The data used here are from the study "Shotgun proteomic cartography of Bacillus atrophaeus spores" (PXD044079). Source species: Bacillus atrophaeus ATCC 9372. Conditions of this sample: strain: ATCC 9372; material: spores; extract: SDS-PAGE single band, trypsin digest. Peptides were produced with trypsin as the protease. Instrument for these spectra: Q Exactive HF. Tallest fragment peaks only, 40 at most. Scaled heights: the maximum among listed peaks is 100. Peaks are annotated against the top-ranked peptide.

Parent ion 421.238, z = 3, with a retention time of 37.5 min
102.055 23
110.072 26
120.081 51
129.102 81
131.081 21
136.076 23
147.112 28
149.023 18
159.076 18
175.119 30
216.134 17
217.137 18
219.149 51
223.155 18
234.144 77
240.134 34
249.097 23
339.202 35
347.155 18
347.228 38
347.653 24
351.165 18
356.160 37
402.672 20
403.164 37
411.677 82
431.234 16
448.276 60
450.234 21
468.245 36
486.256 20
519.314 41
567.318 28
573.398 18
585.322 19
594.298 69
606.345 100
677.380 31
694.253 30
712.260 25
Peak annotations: 147.112 y1, 234.144 y2, 347.228 y3, 448.276 y4, 519.314 y5, 606.345 y6, 677.380 y7, 486.256 b4, 585.322 b5, 129.102 y1-18, 216.134 y2-18, 240.134 b2-18, 468.245 b4-18, 567.318 b5-18, 102.055 a1, 131.081 AS-28 internal, 159.076 AS internal
Candidate: EKVEVASATLSK - 99%
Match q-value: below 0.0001 | Protein's organism: Bacillus atrophaeus | Order not fixed by the main ion series: E1-E4